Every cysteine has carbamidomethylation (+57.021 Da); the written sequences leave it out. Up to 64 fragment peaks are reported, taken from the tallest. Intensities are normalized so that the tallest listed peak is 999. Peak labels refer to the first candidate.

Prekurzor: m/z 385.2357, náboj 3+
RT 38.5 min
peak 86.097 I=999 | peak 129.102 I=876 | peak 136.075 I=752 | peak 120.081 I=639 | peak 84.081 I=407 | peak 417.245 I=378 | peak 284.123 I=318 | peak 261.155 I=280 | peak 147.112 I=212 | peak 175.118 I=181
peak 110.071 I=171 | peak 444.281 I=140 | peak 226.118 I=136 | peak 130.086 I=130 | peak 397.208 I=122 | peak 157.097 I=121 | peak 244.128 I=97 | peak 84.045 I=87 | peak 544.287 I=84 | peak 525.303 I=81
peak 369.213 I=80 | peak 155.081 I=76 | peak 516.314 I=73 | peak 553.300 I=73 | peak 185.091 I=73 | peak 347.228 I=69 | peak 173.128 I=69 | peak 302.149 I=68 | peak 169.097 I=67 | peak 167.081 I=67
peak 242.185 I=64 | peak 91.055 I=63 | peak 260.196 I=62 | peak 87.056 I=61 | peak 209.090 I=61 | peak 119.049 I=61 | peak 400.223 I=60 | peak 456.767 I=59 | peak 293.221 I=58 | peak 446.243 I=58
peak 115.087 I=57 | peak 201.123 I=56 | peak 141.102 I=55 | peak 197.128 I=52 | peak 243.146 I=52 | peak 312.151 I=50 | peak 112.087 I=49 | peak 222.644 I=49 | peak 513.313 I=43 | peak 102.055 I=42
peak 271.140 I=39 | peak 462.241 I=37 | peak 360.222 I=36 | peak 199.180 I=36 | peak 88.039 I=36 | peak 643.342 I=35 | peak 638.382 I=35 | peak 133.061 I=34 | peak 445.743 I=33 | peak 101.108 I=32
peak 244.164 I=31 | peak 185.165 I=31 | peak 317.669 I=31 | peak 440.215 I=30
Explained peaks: 84.081: immonium K-17, 86.097: immonium L/I, 87.056: immonium N, 88.039: immonium D, 101.108: immonium K, 129.102: y1-18, 130.086: y1-17, 147.112: y1, 197.128: b4-17^2, 242.185: b2, 243.146: y2-18, 244.128: y2-17, 261.155: y2, 271.140: internal-GVN, 284.123: internal-PAD, 360.222: y3, 397.208: internal-PADL, 400.223: y4-17, 417.245: y4, 456.767: y9^2, 516.314: y5, 525.303: b5, 553.300: internal-PADLVG, 638.382: b6
Top candidate: LKPADLVGVNK
Conf.: firm
Elemental formula: C52H92N14O15; Monoisotopic mass: 1152.6867 Da; Cleavages seen: 7 of 10; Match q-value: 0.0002; From protein: Proteasomal ATPase second OB domain-containing protein (PANT1444_LOCUS8046, A0A7S0EHA5); Taxon: Phaeocystis antarctica; Precursor neutral mass: 1152.685 Da; Order taken from the database: L1-K2, P3-D5

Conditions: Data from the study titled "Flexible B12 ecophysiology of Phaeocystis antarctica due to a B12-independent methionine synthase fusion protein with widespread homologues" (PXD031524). In terms of species, the sample is from Phaeocystis antarctica. Tryptic digests of culture proteins; trap and C18 reverse-phase nano-LC (140 min gradient) on a Q Exactive Orbitrap, data-dependent top-10 MS2, label-free. Enzymatic digestion was performed using trypsin. Acquisition instrument: Q Exactive.